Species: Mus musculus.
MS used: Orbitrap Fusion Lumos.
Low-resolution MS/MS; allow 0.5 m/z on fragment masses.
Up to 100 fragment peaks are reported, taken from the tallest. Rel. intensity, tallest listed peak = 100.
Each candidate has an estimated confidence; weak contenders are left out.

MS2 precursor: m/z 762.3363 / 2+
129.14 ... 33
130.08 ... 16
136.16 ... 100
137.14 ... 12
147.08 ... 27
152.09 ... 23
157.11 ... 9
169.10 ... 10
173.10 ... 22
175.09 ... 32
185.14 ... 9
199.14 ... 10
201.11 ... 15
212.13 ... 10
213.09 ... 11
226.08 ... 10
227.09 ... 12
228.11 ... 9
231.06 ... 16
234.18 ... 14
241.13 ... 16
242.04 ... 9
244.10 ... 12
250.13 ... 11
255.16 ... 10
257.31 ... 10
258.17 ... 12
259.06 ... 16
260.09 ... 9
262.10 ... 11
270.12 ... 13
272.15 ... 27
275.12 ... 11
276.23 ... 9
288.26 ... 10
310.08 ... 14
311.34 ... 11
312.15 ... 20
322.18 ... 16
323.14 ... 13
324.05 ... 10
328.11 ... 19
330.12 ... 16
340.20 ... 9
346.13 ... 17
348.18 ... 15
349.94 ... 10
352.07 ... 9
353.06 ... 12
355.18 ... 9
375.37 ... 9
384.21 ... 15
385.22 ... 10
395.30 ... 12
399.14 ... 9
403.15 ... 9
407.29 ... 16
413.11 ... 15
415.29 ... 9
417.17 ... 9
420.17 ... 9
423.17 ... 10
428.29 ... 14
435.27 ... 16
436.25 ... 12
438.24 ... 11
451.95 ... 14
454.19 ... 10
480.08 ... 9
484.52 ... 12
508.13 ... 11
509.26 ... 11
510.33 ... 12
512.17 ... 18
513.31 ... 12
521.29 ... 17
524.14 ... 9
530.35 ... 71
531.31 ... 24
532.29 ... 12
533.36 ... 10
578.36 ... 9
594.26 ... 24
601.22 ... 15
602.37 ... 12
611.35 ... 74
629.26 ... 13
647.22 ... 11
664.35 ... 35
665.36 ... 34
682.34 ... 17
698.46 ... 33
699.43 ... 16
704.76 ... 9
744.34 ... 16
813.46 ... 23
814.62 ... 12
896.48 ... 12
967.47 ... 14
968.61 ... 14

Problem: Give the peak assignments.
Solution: {"147.08": "y1 +K", "530.35": "y5", "698.46": "y7 +PA", "813.46": "y8 +D", "259.06": "b2 +EE", "346.13": "b3 +S", "129.14": "y1-H2O", "258.17": "y2-NH3", "415.29": "y4-H2O", "967.47": "y10-H3PO4", "241.13": "b2-H2O", "328.11": "b3-H2O", "231.06": "a2", "896.48": "b9-H3PO4 or y9-H3PO4", "531.31": "y5 isotope", "699.43": "y7 isotope", "814.62": "y8 isotope"}

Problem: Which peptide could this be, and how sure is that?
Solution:
  EESLAT(+79.97)DPAPGTQK (confidence 85%)
  EES(+79.97)LATDPAPGTQK (confidence 10%)
The site of the modification is ambiguous.

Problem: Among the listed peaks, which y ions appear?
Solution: y1, y5, y7 and y8.

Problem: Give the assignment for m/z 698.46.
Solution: The m/z 698.46 peak is y7, meaning the last 7 residues (PAPGTQK), charge 1+.

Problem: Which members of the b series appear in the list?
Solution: b2 and b3.